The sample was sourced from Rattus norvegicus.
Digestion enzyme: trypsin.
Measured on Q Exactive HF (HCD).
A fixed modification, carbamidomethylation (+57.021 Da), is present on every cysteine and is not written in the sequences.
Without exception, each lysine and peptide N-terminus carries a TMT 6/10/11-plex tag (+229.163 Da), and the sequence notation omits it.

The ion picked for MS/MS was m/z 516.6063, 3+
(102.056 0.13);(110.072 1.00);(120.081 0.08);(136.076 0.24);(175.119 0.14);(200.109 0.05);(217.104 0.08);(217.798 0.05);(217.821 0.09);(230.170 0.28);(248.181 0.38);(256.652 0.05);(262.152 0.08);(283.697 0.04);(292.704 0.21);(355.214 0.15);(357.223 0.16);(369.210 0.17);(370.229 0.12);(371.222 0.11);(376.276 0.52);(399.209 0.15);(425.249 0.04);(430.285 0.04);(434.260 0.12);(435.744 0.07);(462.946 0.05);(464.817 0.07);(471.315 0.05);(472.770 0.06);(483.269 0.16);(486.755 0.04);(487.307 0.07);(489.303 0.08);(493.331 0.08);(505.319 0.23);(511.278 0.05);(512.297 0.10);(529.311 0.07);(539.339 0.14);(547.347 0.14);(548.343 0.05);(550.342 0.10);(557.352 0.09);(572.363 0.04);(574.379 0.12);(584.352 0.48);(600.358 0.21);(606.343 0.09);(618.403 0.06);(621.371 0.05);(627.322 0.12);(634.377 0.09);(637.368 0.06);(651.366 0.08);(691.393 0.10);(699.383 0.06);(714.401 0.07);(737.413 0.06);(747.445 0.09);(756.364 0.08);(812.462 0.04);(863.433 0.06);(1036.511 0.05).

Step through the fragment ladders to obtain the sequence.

Precursor at m/z 516.6063 and 3+, hence neutral mass 1546.797 Da.

Starting from water plus a proton (19.018), the y series reads from the C-terminus:
y1 175.119: +156.101 = R
y2 262.152: +87.033 = S
y3 399.209: +137.057 = H
y4 512.297: +113.088 = L/I
y5 627.322: +115.025 = D
y6 756.364: +129.042 = E
The whole peptide (MH+) lies 791.44 above the last y ion, matching residues left unassigned

b ions read from the N-terminal end; the starting point is a proton (1.007):
b2 434.260: +433.253 = perhaps F + G, after taking off the terminal +229.16 (order unknown)
b3 547.347: +113.087 = L/I
b4 634.377: +87.030 = S
b5 691.393: +57.016 = G
b? 1036.511: +345.118 = residues left unassigned

Across the two ladders, b 691.393 to the complement of y 756.364: 101.05 = T

What the steps support is [433.253 Da]LSGTEDLHSR; they leave the rest open. L stands for leucine or isoleucine, which have the same mass.

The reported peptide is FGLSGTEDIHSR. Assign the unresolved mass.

433.253: [+229.1629]-FG, 433.253 by calculation
Calculated mass 1546.794 Da; observed 1546.797 Da.

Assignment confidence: high, 99%
Peaks accounted for: 110.072 -> imm(H), 230.170 -> cleaved tag, 399.209 -> y3, 175.119 -> y1, 547.347 -> b3, 102.056 -> imm(E), 434.260 -> b2, 627.322 -> y5, 512.297 -> y4, 691.393 -> b5, 634.377 -> b4, 756.364 -> y6, 262.152 -> y2, 120.081 -> imm(F), 200.109 -> y3^2, 1036.511 -> b8, 256.652 -> y4^2
Looks chimeric with: LQEHLDPALQR [z=3] - 471.315 -> b2, 584.352 -> y5, 600.358 -> b3, 699.383 -> y6, 737.413 -> b4, 812.462 -> y7